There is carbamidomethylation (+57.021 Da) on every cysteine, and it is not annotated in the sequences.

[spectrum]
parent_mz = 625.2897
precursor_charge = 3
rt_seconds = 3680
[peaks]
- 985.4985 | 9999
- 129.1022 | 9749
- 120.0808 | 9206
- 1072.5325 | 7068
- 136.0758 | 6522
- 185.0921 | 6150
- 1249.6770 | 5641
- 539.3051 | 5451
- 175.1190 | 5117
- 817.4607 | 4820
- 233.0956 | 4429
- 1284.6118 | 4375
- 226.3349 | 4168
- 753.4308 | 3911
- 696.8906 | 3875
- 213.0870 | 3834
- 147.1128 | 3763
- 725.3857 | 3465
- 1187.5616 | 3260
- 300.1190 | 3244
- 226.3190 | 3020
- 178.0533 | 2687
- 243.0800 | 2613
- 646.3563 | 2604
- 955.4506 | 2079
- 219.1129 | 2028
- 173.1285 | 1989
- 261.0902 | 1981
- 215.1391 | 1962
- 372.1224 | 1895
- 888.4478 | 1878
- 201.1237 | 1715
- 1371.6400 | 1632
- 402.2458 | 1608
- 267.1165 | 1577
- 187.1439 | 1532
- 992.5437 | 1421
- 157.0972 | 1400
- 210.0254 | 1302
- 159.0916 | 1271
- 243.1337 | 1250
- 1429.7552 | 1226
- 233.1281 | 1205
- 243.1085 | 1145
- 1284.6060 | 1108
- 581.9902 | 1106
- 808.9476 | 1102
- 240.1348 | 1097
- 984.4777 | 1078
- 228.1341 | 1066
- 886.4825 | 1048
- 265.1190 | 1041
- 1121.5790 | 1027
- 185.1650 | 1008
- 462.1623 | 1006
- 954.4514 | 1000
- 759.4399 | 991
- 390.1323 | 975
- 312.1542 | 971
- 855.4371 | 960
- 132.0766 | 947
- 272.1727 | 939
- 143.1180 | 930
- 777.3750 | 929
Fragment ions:
mz,ion
175.1190,y1+ +R
402.2458,y3+ +QV
539.3051,y4+ +H
725.3857,y5+ +W
888.4478,y6+ +Y
985.4985,y7+ +P
1072.5325,y8+ +S
1187.5616,y9+ +D
1284.6118,y10+ +P
1371.6400,y11+ +S
261.0902,b2+ +EM
390.1323,b3+ +E
243.0800,b2-H2O+
372.1224,b3-H2O+
233.0956,a2+
300.1190,internal SPD
136.0758,immonium Y
159.0916,immonium W
Possible sequences:
- EMELSPDSPYWHQVR, probability 0.99
PTMs: none | Molecular formula: C83H120N22O26S | Calculated monoisotopic mass: 1872.8465 Da | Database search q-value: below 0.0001 | Stretches of unproven order: E1-M2, Q13-V14

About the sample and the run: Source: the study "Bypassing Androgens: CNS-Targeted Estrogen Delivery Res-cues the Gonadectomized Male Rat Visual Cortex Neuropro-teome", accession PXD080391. Species sampled: Rattus norvegicus. The sample: strain: Brown Norway; material: visual cortex. The protease here was trypsin. What were the spectra measured on? Orbitrap Exploris 480.